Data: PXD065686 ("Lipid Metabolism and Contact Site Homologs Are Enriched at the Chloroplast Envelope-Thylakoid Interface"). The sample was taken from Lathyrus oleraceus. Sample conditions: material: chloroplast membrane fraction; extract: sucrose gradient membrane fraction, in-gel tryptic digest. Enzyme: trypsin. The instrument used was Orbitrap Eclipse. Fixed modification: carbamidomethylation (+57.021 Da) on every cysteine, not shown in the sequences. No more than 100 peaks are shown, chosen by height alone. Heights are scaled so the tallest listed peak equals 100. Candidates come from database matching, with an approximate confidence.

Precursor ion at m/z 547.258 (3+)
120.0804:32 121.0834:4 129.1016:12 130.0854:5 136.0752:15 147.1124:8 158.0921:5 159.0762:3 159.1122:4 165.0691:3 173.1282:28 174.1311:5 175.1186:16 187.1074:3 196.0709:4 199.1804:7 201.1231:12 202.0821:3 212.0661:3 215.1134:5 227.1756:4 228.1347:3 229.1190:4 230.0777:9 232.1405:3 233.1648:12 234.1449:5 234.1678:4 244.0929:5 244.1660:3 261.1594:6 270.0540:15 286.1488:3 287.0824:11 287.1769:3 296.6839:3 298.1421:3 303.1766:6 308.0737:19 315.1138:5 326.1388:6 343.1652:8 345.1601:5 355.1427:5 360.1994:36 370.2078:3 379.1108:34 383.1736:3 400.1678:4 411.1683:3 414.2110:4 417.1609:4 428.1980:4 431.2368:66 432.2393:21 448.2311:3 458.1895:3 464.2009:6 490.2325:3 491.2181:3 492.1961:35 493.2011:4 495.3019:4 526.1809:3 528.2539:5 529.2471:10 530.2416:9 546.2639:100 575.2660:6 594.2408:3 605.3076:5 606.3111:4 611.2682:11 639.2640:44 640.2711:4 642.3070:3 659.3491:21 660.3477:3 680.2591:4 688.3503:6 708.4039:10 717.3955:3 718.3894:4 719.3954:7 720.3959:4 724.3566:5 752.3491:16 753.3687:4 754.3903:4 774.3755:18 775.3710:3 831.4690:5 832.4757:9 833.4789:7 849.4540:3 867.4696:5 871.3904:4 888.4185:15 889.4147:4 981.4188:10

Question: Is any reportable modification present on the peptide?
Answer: Yes. On the peptide: oxidation on M1.

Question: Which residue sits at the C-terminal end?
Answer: That is arginine (R).

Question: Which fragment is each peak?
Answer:
y(1) +R	175.1186
y(2) +G	232.1405
y(3) +A	303.1766
y(4) +G	360.1994
y(5) +A	431.2368
y(7) +LD	659.3491
y(8) +D	774.3755
y(9) +N	888.4185
b(2) +M[Oxidation]C	308.0737
b(3) +A	379.1108
b(4) +L	492.1961
b(5) +F	639.2640
b(6) +I	752.3491
b(8) +ND	981.4188
y(1)-NH3	158.0921
y(2)-NH3	215.1134
y(3)-NH3	286.1488
y(5)-NH3	414.2110
y(6)-H2O	528.2539
y(9)-NH3	871.3904
b(3)-CH4SO	315.1138
b(4)-CH4SO	428.1980
b(5)-CH4SO	575.2660
b(6)-CH4SO	688.3503
a(4)	464.2009
a(5)	611.2682
a(6)	724.3566
int(DL-CO)	201.1231
int(ND-CO)	202.0821
int(IN)	228.1347
int(DL)	229.1190
int(ND)	230.0777
int(LF-CO)	233.1648
int(DAG)	244.0929
int(LF)	261.1594
int(CAL)	345.1601
int(NDLD)	458.1895
int(FIND)	490.2325
imm F	120.0804
imm F+i	121.0834
int(LF-CO)+i	234.1678
y(5)+i	432.2393
b(4)+i	493.2011
b(5)+i	640.2711
y(7)+i	660.3477
y(9)+i	889.4147

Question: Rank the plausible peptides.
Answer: M[Oxidation]CALFINDLDAGAGR (secure, 99%)

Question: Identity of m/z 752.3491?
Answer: The peak at m/z 752.3491 belongs to b(6), i.e. the first 6 residues (MCALFI), charge 1+.